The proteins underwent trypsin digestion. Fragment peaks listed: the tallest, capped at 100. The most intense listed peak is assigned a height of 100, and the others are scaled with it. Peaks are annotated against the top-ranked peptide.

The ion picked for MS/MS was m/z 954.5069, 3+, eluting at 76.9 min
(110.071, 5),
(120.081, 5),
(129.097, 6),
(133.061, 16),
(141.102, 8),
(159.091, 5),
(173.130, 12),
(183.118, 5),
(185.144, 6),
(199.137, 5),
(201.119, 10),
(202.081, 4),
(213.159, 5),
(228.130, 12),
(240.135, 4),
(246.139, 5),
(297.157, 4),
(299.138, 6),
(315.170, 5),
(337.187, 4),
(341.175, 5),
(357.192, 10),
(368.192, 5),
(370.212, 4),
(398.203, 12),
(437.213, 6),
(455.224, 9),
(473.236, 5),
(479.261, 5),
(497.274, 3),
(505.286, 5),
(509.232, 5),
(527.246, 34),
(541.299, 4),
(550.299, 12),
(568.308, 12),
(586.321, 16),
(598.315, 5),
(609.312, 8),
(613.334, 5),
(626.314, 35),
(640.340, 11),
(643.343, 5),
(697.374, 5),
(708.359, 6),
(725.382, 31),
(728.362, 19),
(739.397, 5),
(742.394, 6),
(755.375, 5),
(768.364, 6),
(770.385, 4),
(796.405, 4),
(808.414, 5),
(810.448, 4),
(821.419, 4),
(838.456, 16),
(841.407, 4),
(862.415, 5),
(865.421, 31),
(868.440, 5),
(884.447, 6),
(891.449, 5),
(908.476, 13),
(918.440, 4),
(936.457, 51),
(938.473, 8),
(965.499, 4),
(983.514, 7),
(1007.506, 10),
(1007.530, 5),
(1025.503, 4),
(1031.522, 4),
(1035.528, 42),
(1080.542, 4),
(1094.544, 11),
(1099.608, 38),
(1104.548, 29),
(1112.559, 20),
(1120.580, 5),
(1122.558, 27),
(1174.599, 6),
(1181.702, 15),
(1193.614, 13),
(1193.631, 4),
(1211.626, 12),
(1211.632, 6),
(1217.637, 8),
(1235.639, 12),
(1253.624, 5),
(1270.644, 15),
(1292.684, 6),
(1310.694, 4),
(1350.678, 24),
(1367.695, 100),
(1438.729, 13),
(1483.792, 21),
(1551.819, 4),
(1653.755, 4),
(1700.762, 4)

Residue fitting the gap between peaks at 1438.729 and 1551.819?
It works out to 113.090, which fits leucine or isoleucine (L/I) (residue mass 113.084).

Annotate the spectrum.
133.06 → y1 +N
640.34 → y6
755.38 → y7 +D
1031.52 → y9 +YL
1270.64 → y12 +PAA
1367.70 → y13 +P
1438.73 → y14 +A
1551.82 → y15 +I
315.17 → b3 +LNS
473.24 → b5 +AS
586.32 → b6 +I
884.45 → b9 +PSN
983.51 → b10 +V
1112.56 → b11 +E
1211.63 → b12 +V
1310.69 → b13 +V
1253.62 → y12-NH3
1350.68 → y13-NH3
297.16 → b3-H2O
368.19 → b4-H2O
455.22 → b5-H2O
568.31 → b6-H2O
965.50 → b10-H2O
1094.54 → b11-H2O
1193.61 → b12-H2O
1292.68 → b13-H2O
240.14 → PAA internal
337.19 → APPA internal
398.20 → PSNV internal
437.21 → LDHA internal
527.25 → PSNVE internal
613.33 → PPAAYL internal
626.31 → PSNVEV internal
110.07 → immonium H

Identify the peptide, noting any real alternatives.
LNSASIPSNVEVVIAPPAAYLDHAVSLN
ID confidence: 0.99

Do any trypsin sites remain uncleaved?
The peptide contains none.

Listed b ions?
b3, b5, b6, b9, b10, b11, b12 and b13.

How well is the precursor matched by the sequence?
m/z calculated: 954.5063. Resulting error: +0.6 ppm.